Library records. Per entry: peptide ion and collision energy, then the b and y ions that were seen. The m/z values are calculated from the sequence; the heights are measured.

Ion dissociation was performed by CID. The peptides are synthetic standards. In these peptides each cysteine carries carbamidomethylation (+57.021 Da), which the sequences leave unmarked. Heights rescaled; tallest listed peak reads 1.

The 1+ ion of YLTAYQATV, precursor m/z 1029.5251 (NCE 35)
290.171 0.01 = y3
378.202 0.02 = b3
418.230 0.11 = y4
449.239 0.06 = b4
581.293 0.14 = y5
612.303 0.17 = b5
652.330 0.05 = y6
740.361 0.44 = b6
753.378 0.14 = y7
811.398 1.00 = b7
866.462 0.02 = y8
912.446 0.81 = b8

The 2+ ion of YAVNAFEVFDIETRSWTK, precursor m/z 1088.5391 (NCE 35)
334.176 0.01 = b3
434.240 0.02 = y3
448.219 0.03 = b4
519.256 0.04 = b5
521.272 0.10 = y4
568.291 0.01 = y9 2+
666.325 0.06 = b6
677.373 0.14 = y5
691.359 0.11 = y11 2+
755.880 0.06 = y12 2+
778.421 0.42 = y6
795.367 0.16 = b7
828.407 0.12 = b14 2+
829.415 0.13 = y13 2+
864.933 0.15 = y14 2+
871.923 0.08 = b15 2+
894.436 0.14 = b8
907.463 0.54 = y7
921.955 0.20 = y15 2+
964.963 0.10 = b16 2+
971.489 0.38 = y16 2+
1015.486 0.19 = b17 2+
1020.547 1.00 = y8
1041.504 0.16 = b9
1135.574 0.37 = y9
1156.531 0.28 = b10
1269.615 0.07 = b11
1282.643 0.65 = y10
1381.711 0.53 = y11
1398.658 0.05 = b12
1499.705 0.05 = b13
1510.754 0.42 = y12
1655.806 0.16 = b14
1657.822 0.34 = y13
1728.859 0.10 = y14
1742.838 0.11 = b15
1842.902 0.09 = y15
1928.918 0.22 = b16
1941.970 0.02 = y16

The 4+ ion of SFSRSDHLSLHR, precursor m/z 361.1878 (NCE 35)
142.425 0.01 = y3 3+
156.593 0.01 = y2 2+
171.436 0.01 = y4 3+
175.119 0.04 = y1
209.131 0.01 = y5 3+
213.135 0.01 = y3 2+
235.108 0.07 = b2
239.624 0.01 = b4 2+
254.817 0.04 = y6 3+
256.651 0.01 = y4 2+
273.124 0.01 = b7 3+
283.140 0.01 = b5 2+
293.159 0.01 = y7 3+
310.819 0.01 = b8 3+
312.178 0.04 = y2
313.193 0.08 = y5 2+
322.140 0.02 = b3
322.170 0.02 = y8 3+
339.830 0.05 = b9 3+
340.654 0.02 = b6 2+
374.204 0.01 = y9 3+
377.524 0.01 = b10 3+
381.722 0.04 = y6 2+
403.215 1.00 = y10 3+
409.183 0.11 = b7 2+
425.262 0.04 = y3
439.236 0.01 = y7 2+
452.237 0.26 = y11 3+
465.725 0.01 = b8 2+
478.241 0.01 = b4
482.752 0.01 = y8 2+
509.241 0.02 = b9 2+
512.294 0.08 = y4
565.273 0.01 = b5
604.318 0.01 = y10 2+
625.378 0.01 = y5
634.313 0.01 = b11 2+
677.852 0.01 = y11 2+
680.300 0.01 = b6
817.359 0.01 = b7

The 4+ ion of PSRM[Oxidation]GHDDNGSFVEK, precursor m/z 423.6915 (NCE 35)
138.581 0.01 = y2 2+
147.113 0.05 = y1
171.100 0.01 = b3 2+
185.092 0.01 = b2
188.116 0.04 = y3 2+
228.108 0.01 = b6 3+
244.618 0.01 = b4 2+
261.650 0.18 = y4 2+
266.450 0.01 = b7 3+
273.129 0.03 = b5 2+
276.155 0.09 = y2
304.792 0.23 = b8 3+
305.166 0.23 = y5 2+
333.676 0.05 = y6 2+
341.193 0.03 = b3
341.658 0.03 = b6 2+
342.807 0.14 = b9 3+
361.814 0.16 = b10 3+
375.224 0.66 = y3
390.825 0.29 = b11 3+
399.172 0.13 = b7 2+
439.847 0.02 = b12 3+
448.211 0.03 = y8 2+
456.685 0.07 = b8 2+
472.870 0.02 = b13 3+
488.229 0.02 = b4
503.225 0.04 = y13 3+
505.725 0.04 = y9 2+
513.707 0.18 = b9 2+
522.292 1.00 = y4
532.235 0.03 = y14 3+
542.217 0.47 = b10 2+
545.250 0.11 = b5
574.254 0.01 = y10 2+
585.733 0.38 = b11 2+
609.324 0.06 = y5
659.267 0.12 = b12 2+
666.346 0.04 = y6
676.283 0.01 = y12 2+
682.309 0.01 = b6
708.802 0.02 = b13 2+
754.333 0.01 = y13 2+
773.323 0.01 = b14 2+
780.389 0.02 = y7
797.336 0.01 = b7
895.416 0.01 = y8
912.363 0.01 = b8
1010.443 0.01 = y9

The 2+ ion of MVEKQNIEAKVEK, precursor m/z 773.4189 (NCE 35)
231.116 0.08 = b2
276.155 0.15 = y2
352.203 0.01 = y6 2+
360.159 0.18 = b3
375.224 0.32 = y3
422.223 0.01 = b7 2+
488.254 0.14 = b4
503.319 0.29 = y4
522.263 0.06 = b9 2+
574.356 0.54 = y5
586.311 0.13 = b10 2+
593.843 0.63 = y10 2+
616.312 0.36 = b5
635.845 0.30 = b11 2+
658.364 0.96 = y11 2+
700.366 0.81 = b12 2+
703.398 0.56 = y6
707.899 0.17 = y12 2+
730.355 0.21 = b6
816.483 0.33 = y7
843.439 0.42 = b7
930.525 0.91 = y8
972.482 0.38 = b8
1043.519 0.41 = b9
1058.584 1.00 = y9
1171.614 0.38 = b10
1186.679 0.18 = y10
1270.682 0.46 = b11
1315.722 0.22 = y11
1399.725 0.13 = b12
1414.790 0.01 = y12

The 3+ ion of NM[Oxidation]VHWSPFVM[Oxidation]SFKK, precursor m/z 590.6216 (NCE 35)
255.158 0.01 = y4 2+
262.086 0.13 = b2
275.208 0.02 = y2
328.675 0.04 = y5 2+
342.650 0.01 = b5 2+
361.154 0.06 = b3
378.210 0.07 = y6 2+
386.166 0.03 = b6 2+
422.276 0.03 = y3
434.692 0.09 = b7 2+
451.744 0.02 = y7 2+
498.213 0.10 = b4
500.270 0.26 = y8 2+
508.226 0.10 = b8 2+
509.308 0.19 = y4
543.786 0.17 = y9 2+
557.761 0.33 = b9 2+
631.278 0.06 = b10 2+
636.826 0.21 = y10 2+
656.344 0.32 = y5
674.794 0.03 = b11 2+
684.292 0.05 = b5
705.355 0.54 = y11 2+
748.328 0.04 = b12 2+
755.412 1.00 = y6
771.324 0.20 = b6
812.376 0.07 = b13 2+
828.407 0.06 = y13 2+
868.377 0.02 = b7
902.480 0.08 = y7
999.533 0.13 = y8
1015.445 0.15 = b8
1086.565 0.03 = y9
1114.514 0.03 = b9
1261.549 0.01 = b10
1272.645 0.03 = y10
1348.581 0.01 = b11
1495.650 0.01 = b12

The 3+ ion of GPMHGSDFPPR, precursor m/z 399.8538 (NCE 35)
155.081 0.03 = b2
175.119 0.08 = y1
185.116 0.21 = y3 2+
212.094 0.02 = b4 2+
258.650 0.15 = y4 2+
272.172 0.25 = y2
284.121 0.05 = b6 2+
286.122 0.04 = b3
316.164 0.01 = y5 2+
341.634 0.23 = b7 2+
369.224 1.00 = y3
415.169 0.33 = b8 2+
423.181 0.02 = b4
456.720 0.05 = y8 2+
463.695 0.09 = b9 2+
480.202 0.03 = b5
512.221 0.02 = b10 2+
516.293 0.13 = y4
522.240 0.19 = y9 2+
567.234 0.04 = b6
631.320 0.02 = y5
682.261 0.11 = b7
718.352 0.01 = y6
775.373 0.01 = y7
829.330 0.09 = b8

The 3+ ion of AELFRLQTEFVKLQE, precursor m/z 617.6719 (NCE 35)
201.087 0.14 = b2
259.153 0.02 = y4 2+
276.119 0.02 = y2
308.687 0.01 = y5 2+
309.174 0.01 = b5 2+
314.171 0.08 = b3
365.716 0.01 = b6 2+
382.221 0.07 = y6 2+
389.203 0.05 = y3
429.745 0.10 = b7 2+
446.742 0.02 = y7 2+
461.239 0.03 = b4
480.269 0.10 = b8 2+
497.266 0.11 = y8 2+
517.298 0.18 = y4
544.790 0.28 = b9 2+
561.295 0.03 = y9 2+
617.341 0.01 = b5
617.838 0.01 = y10 2+
618.325 0.01 = b10 2+
667.859 0.05 = b11 2+
695.888 0.18 = y11 2+
730.425 0.05 = b6
731.906 0.04 = b12 2+
763.435 0.47 = y6
769.422 0.41 = y12 2+
788.448 0.07 = b13 2+
825.964 1.00 = y13 2+
852.478 0.84 = b14 2+
858.483 0.14 = b7
890.486 0.03 = y14 2+
892.477 0.09 = y7
959.531 0.05 = b8
993.525 0.14 = y8
1088.573 0.06 = b9
1121.584 0.01 = y9
1234.668 0.01 = y10
1235.642 0.01 = b10
1334.710 0.03 = b11

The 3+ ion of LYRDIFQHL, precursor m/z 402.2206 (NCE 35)
132.102 0.02 = y1
199.113 0.01 = y3 2+
217.132 0.01 = b3 2+
269.161 0.06 = y2
272.648 0.15 = y4 2+
274.645 0.18 = b4 2+
277.155 0.03 = b2
329.190 0.03 = y5 2+
331.187 0.12 = b5 2+
397.219 0.01 = y3
433.256 0.01 = b3
464.754 0.25 = y7 2+
468.751 0.01 = b7 2+
537.280 0.20 = b8 2+
544.288 0.34 = y4
546.285 1.00 = y8 2+
548.283 0.18 = b4
657.372 0.03 = y5
661.367 0.10 = b5
772.399 0.01 = y6
808.435 0.01 = b6
936.494 0.01 = b7

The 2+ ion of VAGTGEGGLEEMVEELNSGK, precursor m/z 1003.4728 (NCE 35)
291.166 0.05 = y3
329.182 0.02 = b4
386.203 0.01 = b5
405.209 0.19 = y4
515.246 0.06 = b6
518.293 0.25 = y5
568.269 0.01 = y10 2+
572.267 0.02 = b7
629.289 0.07 = b8
647.336 0.42 = y6
689.332 0.01 = y12 2+
742.373 0.09 = b9
746.353 0.01 = y14 2+
776.378 1.00 = y7
810.875 0.04 = y15 2+
839.385 0.14 = y16 2+
871.416 0.17 = b10
875.447 0.61 = y8
889.909 0.32 = y17 2+
918.420 0.93 = y18 2+
953.939 0.20 = y19 2+
1006.487 0.06 = y9
1131.499 0.17 = b12
1135.530 0.75 = y10
1230.567 0.26 = b13
1264.573 0.96 = y11
1359.610 0.17 = b14
1377.657 0.25 = y12
1434.678 0.30 = y13
1488.652 0.12 = b15
1491.700 0.72 = y14
1601.736 0.12 = b16
1620.742 0.14 = y15
1677.764 0.21 = y16
1715.779 0.09 = b17
1778.811 0.01 = y17
1802.811 0.04 = b18
1835.833 0.02 = y18
1859.833 0.01 = b19

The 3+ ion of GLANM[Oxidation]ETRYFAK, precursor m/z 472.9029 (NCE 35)
147.113 0.01 = y1
171.113 0.04 = b2
183.113 0.01 = y3 2+
218.150 0.01 = y2
242.150 0.01 = b3
342.695 0.01 = y5 2+
356.193 0.01 = b4
365.218 0.01 = y3
393.219 0.02 = y6 2+
445.213 0.01 = b8 2+
457.740 0.03 = y7 2+
503.228 0.01 = b5
528.282 0.01 = y4
531.258 0.01 = y8 2+
588.279 0.15 = y9 2+
600.279 0.01 = b10 2+
623.798 1.00 = y10 2+
632.271 0.01 = b6
635.798 0.01 = b11 2+
680.340 0.01 = y11 2+
684.383 0.01 = y5
733.319 0.01 = b7
785.430 0.01 = y6
889.420 0.01 = b8
914.473 0.01 = y7